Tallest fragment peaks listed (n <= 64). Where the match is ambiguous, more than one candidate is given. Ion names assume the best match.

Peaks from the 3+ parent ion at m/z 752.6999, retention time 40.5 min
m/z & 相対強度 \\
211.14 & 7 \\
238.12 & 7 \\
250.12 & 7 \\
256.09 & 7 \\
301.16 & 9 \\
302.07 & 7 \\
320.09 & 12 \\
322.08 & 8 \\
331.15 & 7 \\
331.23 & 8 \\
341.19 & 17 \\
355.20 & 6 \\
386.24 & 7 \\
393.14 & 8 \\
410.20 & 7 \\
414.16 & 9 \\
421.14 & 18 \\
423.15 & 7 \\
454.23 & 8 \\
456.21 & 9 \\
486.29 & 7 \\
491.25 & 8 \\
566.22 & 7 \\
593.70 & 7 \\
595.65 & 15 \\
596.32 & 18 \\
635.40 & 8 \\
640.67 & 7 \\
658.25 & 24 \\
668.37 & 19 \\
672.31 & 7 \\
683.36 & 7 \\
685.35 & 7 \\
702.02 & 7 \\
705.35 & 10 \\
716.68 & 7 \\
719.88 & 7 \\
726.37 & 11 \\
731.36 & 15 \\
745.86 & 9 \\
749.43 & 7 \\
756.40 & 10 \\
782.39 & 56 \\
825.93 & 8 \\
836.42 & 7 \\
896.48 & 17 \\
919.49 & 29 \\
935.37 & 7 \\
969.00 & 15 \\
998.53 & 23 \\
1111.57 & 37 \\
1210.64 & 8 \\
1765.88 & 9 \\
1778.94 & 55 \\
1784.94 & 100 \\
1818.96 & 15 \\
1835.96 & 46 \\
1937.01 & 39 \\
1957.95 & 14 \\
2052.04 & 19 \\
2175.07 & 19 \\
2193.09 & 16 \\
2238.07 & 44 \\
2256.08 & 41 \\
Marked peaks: 331.23: y3 +LAK, 668.37: y6 +HAE, 896.48: y8 +LD, 1111.57: y10 +NT, 1210.64: y11 +V, 719.88: y13(2+) +DL, 1778.94: y17, 1835.96: y18 +G, 1937.01: y19 +T, 969.00: y19(2+), 2052.04: y20 +D, 320.09: b3 +M(ox)GD, 421.14: b4 +T, 782.39: y15-17(2+), 256.09: b3-64, 414.16: b5-64, 658.25: b7-18, 2256.08: precursor, 456.21: internal PTAAD
Call: M(ox)GDTGPTAADLVNTLDHAELAK, highly likely
Mods: oxidation on M1
Chemical formula: C94H154N26O36S
Bond coverage: 10 of 21
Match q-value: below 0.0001
Stretches of unproven order: M1-G2, P6-A9, D10-L11, N13-T14, L15-D16, H17-E19, L20-K22

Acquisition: This sample is of Caulobacter vibrioides NA1000 origin. Sample conditions: strain: NA1000; material: whole cells. Peptides were produced with trypsin as the protease. MS used: timsTOF Pro.